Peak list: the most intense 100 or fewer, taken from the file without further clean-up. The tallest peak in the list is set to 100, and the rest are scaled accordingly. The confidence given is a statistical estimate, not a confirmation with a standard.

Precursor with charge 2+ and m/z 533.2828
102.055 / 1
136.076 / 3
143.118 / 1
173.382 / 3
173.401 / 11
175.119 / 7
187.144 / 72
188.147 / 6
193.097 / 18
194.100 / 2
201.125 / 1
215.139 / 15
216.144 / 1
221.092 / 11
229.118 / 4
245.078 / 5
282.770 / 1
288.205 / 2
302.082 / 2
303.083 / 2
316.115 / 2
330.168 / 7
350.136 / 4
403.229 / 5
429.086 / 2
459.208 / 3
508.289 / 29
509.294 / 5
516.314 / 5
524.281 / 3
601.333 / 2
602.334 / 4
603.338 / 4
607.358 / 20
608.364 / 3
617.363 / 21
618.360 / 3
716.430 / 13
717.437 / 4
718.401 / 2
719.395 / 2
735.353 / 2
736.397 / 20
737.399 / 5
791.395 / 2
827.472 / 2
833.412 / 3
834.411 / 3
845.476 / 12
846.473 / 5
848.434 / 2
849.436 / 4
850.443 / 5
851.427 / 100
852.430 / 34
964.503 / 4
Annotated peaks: y1 (175.119); y2 (288.205); y4 (508.289); y5 (607.358); y6 (736.397); y7 (851.427); y8 (964.503); b2 (215.139); b3 (330.168); b4 (459.208); y7-H2O (833.412); y7-NH3 (834.411); a2 (187.144); p-H2O++ (524.281); internal GY-CO (193.097); internal LD-CO (201.125); internal GY (221.092); internal LD (229.118); internal DE (245.078); Imm-E (102.055); Imm-Y (136.076); a2 iso1 (188.147); internal GY-CO iso1 (194.100); b2 iso1 (216.144); y4 iso1 (509.294); y5 iso1 (608.364); y6 iso1 (737.399); y7 iso1 (852.430)
Candidates:
* TLDEVGYLR [high]
PTMs: none
Molecular formula: C47H76N12O16
Explained intensity: 75%
Bond coverage: 7 of 8
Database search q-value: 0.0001
Source protein: Transcriptional repressor NrdR (nrdR, A0A0D8FWR1)
Location: 116-124
Taxon: Ferrimicrobium acidiphilum
Residues whose order the peaks leave open: G6-Y7

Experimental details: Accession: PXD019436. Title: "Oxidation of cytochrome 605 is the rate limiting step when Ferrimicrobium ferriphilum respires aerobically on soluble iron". The sample derives from Ferrimicrobium acidiphilum DSM 19497. Recorded for this sample: run type: fraction series; strain: DSM 19497; material: cells; fraction: basic reverse phase fraction 06. Protease for the digest: trypsin. Measured on Orbitrap Fusion (HCD).